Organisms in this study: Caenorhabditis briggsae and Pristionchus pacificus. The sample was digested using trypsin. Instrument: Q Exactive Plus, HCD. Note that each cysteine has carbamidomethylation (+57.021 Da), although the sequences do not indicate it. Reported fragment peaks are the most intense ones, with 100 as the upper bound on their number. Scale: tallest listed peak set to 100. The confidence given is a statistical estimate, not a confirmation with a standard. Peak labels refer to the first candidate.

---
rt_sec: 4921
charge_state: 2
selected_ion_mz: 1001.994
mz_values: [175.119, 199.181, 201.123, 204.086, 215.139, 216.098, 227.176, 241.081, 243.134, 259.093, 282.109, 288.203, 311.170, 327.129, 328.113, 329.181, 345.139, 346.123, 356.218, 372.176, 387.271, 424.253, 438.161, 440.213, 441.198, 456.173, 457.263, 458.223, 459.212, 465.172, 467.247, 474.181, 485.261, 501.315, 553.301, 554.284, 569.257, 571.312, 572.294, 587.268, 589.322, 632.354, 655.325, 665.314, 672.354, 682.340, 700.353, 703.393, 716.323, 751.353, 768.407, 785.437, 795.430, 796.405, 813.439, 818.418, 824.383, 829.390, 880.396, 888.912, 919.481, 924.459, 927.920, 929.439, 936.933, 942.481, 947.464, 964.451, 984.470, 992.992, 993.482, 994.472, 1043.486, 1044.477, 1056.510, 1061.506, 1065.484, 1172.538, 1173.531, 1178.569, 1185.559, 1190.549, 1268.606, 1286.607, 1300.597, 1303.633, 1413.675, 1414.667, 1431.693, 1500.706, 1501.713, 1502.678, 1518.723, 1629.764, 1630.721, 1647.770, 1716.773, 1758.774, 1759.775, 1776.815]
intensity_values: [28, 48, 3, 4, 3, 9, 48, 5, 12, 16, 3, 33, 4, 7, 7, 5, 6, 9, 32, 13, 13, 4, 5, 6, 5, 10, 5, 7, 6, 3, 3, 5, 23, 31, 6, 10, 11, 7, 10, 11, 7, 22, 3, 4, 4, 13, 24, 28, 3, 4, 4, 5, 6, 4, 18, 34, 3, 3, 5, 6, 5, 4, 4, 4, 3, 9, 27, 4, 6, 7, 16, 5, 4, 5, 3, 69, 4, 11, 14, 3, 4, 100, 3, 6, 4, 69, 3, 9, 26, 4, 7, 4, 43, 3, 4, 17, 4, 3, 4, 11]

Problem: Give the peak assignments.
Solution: y1 175.12; y2 288.20; y3 387.27; y4 501.32; y5 632.35; y6 703.39; y7 818.42; y8 947.46; y9 1061.51; y10 1190.55; y11 1303.63; y12 1431.69; y13 1518.72; y14 1647.77; y14^2 824.38; y15 1776.82; y15^2 888.91; b2 227.18; b3 356.22; b4 485.26; b5 572.29; b6 700.35; b7 813.44; b8 942.48; b10 1185.56; b11 1300.60; b13 1502.68; y9-H2O 1043.49; y9-NH3 1044.48; y10-H2O 1172.54; y10-NH3 1173.53; y10-NH3^2 587.27; y11-NH3 1286.61; y12-H2O 1413.68; y12-NH3 1414.67; y13-H2O 1500.71; y13-NH3 1501.71; y13-NH3^2 751.35; y14-H2O 1629.76; y15-NH3 1759.78; y15-NH3^2 880.40; y16-NH3^2 936.93; b4-H2O 467.25; b5-H2O 554.28; b6-H2O 682.34; b7-H2O 795.43; b7-NH3 796.41; b8-H2O 924.46; a2 199.18; a4 457.26; a6 672.35; a7 785.44; prec-H2O^2 992.99; prec-NH3^2 993.48; internal-LE-CO 215.14; internal-SQ 216.10; internal-EE-H2O 241.08; internal-LE 243.13; internal-EE 259.09; internal-SQL-H2O 311.17; internal-ESQ-H2O 327.13; internal-EES-H2O 328.11; internal-SQL 329.18; internal-ESQ 345.14; internal-EES 346.12; internal-LEE 372.18; internal-ESQL 458.22; internal-LEES 459.21; internal-EESQ 474.18

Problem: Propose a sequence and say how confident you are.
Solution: LLEESQLENEDAMNVLR [0.99]